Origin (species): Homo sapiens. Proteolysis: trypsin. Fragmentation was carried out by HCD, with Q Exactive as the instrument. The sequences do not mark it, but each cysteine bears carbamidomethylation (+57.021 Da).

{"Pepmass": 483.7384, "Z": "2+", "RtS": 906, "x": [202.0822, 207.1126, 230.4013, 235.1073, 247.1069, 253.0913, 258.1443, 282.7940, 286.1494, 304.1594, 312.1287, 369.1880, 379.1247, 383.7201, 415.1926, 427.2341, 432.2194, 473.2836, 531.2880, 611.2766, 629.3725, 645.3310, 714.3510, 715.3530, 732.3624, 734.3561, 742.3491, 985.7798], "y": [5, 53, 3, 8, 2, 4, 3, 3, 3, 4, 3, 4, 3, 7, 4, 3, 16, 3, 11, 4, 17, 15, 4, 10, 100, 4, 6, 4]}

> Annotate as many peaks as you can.
mz,ion
304.1594,y(2)
432.2194,y(3)
531.2880,y(4)
645.3310,y(5)
732.3624,y(6)
235.1073,b(2)
286.1494,y(2)-H2O
415.1926,y(3)-NH3
714.3510,y(6)-H2O
207.1126,a(2)
202.0822,int SN

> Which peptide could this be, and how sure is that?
{"AYSNVQER": "very strong"}

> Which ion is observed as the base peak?
mz=732.3624; ion=y(6); description=the last 6 residues (SNVQER), charge 1+